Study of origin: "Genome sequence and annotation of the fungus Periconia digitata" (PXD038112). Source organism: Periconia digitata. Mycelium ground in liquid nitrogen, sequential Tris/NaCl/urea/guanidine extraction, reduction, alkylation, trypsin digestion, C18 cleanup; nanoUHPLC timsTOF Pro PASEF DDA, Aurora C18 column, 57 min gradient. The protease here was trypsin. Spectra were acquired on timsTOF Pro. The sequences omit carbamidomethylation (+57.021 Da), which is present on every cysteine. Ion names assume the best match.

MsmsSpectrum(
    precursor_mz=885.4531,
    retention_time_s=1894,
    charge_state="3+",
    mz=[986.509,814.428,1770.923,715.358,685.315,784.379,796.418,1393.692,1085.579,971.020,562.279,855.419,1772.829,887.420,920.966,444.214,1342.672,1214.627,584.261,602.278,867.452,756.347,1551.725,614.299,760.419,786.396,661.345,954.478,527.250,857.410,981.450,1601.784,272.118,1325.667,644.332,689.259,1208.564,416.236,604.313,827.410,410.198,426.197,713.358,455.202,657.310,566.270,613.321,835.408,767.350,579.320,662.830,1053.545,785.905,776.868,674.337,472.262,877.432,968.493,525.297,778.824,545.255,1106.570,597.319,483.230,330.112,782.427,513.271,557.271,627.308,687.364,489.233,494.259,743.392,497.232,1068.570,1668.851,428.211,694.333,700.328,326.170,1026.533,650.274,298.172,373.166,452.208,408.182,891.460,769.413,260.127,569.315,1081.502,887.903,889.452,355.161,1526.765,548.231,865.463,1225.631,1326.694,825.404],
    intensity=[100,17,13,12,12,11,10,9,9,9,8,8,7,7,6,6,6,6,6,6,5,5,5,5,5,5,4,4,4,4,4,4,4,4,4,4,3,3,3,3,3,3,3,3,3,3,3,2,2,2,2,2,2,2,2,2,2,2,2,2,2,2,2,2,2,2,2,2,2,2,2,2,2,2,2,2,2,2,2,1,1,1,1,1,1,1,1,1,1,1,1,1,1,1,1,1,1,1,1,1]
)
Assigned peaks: y9 (986.509); b9 (814.428); b8 (715.358); b9-H2O (796.418); y10 (1085.579); y5 (562.279); y18++ (920.966); b5 (444.214); y12 (1342.672); y11 (1214.627); b7-H2O (584.261); b7 (602.278); b10-H2O (867.452); y7 (760.419); y6 (661.345); b6-H2O (527.250); y15 (1601.784); b3 (272.118); y12-NH3 (1325.667); y6-NH3 (644.332); b5-H2O (426.197); y12-H2O++ (662.830); b12 (1053.545); y9-H2O (968.493); b6 (545.255); a8 (687.364); y7-NH3 (743.392); y10-NH3 (1068.570); b18 (1668.851); int(PATAS) (428.211); int(EVP) (326.170); y8 (889.452); b14 (1225.631)
ID: AAEATTGLVAPATASQEVPEVVAESQK
Conf.: confident, 98%
Could also be: none in contention
Modified residues: none
Monoisotopic mass: 2653.3447 Da
Precursor mass error: -2.7 ppm
Intensity explained: 55%
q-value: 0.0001
Order not shown by the fragments: A1-E3, A4-T5, A10-A12, T13-A14, A23-K27